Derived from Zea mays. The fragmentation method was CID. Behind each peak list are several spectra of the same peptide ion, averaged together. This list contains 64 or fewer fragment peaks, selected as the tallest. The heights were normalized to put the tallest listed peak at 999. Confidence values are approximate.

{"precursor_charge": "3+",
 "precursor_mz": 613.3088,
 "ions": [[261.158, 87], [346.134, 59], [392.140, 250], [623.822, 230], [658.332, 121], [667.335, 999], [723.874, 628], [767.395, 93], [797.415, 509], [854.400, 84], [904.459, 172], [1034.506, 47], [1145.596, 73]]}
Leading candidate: DEFISTLQHYWLGTK 99%
Modifications: none; Formula: C86H124N20O25; Calculated monoisotopic mass: 1836.9046 Da; Share of listed intensity explained: 94%; Bonds covered: 7 of 14; Order not fixed by the main ion series: D1-E2, L7-Q8, Y10-K15
What each peak is:
261.16 → internal FI
392.14 → b3+
623.82 → y10++
658.33 → y11-H2O++
667.34 → y11++
723.87 → y12++
767.40 → y6+
797.42 → y13++
904.46 → y7+
1145.60 → y9+